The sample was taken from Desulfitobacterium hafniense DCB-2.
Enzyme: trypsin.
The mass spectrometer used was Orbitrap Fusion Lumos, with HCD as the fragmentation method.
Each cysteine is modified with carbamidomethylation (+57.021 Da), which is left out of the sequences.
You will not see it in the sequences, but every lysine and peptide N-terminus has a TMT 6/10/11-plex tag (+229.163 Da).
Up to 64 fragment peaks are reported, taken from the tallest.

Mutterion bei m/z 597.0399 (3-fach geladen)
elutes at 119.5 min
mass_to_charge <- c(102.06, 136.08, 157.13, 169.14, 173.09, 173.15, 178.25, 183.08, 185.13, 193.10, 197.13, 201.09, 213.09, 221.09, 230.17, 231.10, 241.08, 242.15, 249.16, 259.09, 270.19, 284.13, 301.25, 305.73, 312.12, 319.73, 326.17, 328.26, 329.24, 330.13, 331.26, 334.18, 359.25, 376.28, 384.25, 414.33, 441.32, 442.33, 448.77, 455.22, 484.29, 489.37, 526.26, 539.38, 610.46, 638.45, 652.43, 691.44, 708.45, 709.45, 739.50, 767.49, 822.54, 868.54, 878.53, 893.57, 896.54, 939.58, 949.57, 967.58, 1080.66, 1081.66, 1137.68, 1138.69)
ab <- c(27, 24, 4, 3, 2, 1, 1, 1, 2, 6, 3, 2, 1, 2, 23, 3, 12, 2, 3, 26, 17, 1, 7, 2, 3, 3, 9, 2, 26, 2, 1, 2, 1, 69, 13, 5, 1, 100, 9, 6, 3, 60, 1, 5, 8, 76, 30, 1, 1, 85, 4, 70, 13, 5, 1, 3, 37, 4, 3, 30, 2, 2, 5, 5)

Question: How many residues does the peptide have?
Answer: 12 residues in total.

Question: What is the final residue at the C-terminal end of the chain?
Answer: Lysine [K].

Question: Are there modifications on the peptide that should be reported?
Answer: Negative.

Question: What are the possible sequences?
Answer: VIPVEEALGYLK, 0.99

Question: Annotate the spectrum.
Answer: 102.06 Imm-E | 136.08 Imm-Y | 157.13 internal AL-CO | 169.14 internal PV-CO | 173.09 internal EA-CO | 183.08 internal EA-H2O | 185.13 internal AL | 193.10 internal GY-CO | 197.13 internal PV | 201.09 internal EA | 221.09 internal GY | 230.17 cleaved tag | 231.10 internal EE-CO | 241.08 internal EE-H2O | 242.15 internal ALG | 259.09 internal EE | 301.25 a1 | 312.12 internal EEA-H2O | 326.17 internal PVE | 329.24 b1 | 330.13 internal EEA | 334.18 internal LGY | 359.25 y1-NH3 | 376.28 y1 | 414.33 a2 | 442.33 b2 | 455.22 internal PVEE | 489.37 y2 | 526.26 internal PVEEA | 539.38 b3 | 610.46 a4 | 638.45 b4 | 652.43 y3 | 691.44 y4-H2O | 709.45 y4 | 739.50 a5 | 767.49 b5 | 822.54 y5 | 868.54 a6 | 878.53 b6-H2O | 893.57 y6 | 896.54 b6 | 939.58 a7 | 949.57 b7-H2O | 967.58 b7 | 1080.66 b8 | 1081.66 b8 M+1 | 1137.68 b9 | 1138.69 b9 M+1

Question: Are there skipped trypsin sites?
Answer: No site was missed.

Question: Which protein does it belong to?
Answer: Pyruvate:ferredoxin oxidoreductase (Dhaf_0054, B8FY18), residues 570 to 581.